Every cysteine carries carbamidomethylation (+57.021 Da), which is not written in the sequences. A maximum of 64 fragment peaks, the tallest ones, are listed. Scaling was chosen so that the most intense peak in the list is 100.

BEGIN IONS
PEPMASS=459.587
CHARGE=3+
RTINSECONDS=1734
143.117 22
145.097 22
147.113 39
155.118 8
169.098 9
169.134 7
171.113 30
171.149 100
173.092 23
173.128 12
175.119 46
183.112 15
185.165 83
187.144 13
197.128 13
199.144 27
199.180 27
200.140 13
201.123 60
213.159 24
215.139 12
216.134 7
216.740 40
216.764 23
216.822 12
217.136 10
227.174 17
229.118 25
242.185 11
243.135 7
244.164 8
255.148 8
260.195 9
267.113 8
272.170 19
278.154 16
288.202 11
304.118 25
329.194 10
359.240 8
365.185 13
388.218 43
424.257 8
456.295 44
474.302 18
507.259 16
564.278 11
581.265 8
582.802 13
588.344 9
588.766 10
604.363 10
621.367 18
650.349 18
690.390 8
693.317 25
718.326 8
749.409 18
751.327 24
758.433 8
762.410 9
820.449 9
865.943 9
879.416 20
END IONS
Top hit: LVTALKEDAASMK
Reliability: 0.99
Other possibilities: n/a
PTMs: none
Calculated mass: 1375.7381 Da
Share of listed intensity explained: 20%
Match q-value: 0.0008
From protein: Kinectin 1 (KTN1, A0AAA9SFW6)
Position in protein: 340-352
Protein's organism: Bos taurus
Measured neutral mass: 1375.739 Da
Stretches of unproven order: L1-V2, T3-L5, E7-D8
Fragment ions: 147.11 y1 | 185.17 a2 | 213.16 b2 | 278.15 y2 | 365.19 y3 | 507.26 y5 | 582.80 y11++ | 751.33 y7 | 879.42 y8

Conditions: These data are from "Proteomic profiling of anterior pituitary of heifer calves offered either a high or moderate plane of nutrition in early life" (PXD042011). Sample organism: Bos taurus. The sample: material: anterior pituitary; time: 21 weeks of age. Digest: trypsin. Peptides were fragmented with HCD and the spectra were recorded on Q Exactive HF.